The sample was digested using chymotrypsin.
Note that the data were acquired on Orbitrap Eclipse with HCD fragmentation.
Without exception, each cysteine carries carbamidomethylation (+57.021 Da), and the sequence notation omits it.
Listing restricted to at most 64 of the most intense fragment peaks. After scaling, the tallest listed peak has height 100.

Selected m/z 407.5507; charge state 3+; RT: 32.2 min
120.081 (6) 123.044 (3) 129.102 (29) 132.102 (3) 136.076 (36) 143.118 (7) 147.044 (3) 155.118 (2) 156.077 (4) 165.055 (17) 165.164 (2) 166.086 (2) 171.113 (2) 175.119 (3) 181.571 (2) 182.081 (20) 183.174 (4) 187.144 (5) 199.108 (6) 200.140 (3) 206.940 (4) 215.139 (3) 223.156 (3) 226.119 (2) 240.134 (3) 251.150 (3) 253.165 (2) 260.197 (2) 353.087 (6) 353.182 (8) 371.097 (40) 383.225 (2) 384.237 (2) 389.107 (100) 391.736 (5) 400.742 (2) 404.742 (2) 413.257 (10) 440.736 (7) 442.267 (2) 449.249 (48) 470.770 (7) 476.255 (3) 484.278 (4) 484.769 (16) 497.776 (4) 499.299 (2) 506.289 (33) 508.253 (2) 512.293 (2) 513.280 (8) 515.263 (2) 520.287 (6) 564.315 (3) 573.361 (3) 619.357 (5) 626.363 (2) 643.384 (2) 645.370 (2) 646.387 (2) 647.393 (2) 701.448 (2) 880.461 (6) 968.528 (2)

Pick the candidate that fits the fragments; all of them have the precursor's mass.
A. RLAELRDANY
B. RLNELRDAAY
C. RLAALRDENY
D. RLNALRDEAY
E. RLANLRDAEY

Select B (RLNELRDAAY). Count the b and y ions that match: 2 for A, 9 for B, 2 for C, 5 for D and 2 for E.

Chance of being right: 0.99
Labelled peaks: 182.081 [y1]; 384.237 [b3]; 513.280 [b4]; 626.363 [b5]; 391.736 [b6^2]; 449.249 [b7^2]; 968.528 [b8]; 484.769 [b8^2]; 520.287 [b9^2]; 253.165 [b2-NH3]; 383.225 [b6-NH3^2]; 880.461 [b7-NH3]; 440.736 [b7-NH3^2]; 476.255 [b8-NH3^2]; 136.076 [immonium Y]